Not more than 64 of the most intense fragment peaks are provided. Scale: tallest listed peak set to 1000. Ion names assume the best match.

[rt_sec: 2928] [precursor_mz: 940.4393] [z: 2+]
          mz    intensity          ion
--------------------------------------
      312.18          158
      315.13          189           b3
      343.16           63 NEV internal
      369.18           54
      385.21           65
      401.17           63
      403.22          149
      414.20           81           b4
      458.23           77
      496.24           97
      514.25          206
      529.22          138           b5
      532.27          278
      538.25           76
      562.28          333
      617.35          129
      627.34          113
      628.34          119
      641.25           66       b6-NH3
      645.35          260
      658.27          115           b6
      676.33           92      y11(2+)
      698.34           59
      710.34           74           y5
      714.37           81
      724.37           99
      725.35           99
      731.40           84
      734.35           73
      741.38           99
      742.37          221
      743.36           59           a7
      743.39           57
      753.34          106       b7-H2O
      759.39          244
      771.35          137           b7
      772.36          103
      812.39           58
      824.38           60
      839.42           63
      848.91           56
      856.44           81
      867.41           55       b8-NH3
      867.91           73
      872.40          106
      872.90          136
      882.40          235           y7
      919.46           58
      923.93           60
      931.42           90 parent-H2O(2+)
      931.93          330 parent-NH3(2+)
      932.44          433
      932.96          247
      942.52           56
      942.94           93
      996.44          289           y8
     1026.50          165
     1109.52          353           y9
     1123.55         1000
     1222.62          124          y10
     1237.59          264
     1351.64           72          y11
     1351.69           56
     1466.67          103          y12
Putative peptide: ANEVDEILNGDDEKYR - 0.99
Elemental formula: C78H122N22O32 | Theoretical neutral mass: 1878.8595 Da | Error: +2.4 ppm | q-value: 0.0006

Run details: Sample from Adineta vaga. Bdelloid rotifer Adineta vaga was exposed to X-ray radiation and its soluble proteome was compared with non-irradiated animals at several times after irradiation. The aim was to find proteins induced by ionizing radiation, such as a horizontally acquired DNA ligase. Conditions of this sample: material: whole animal soluble protein extract. Digestion: trypsin. Measurements were performed with timsTOF Pro as the instrument.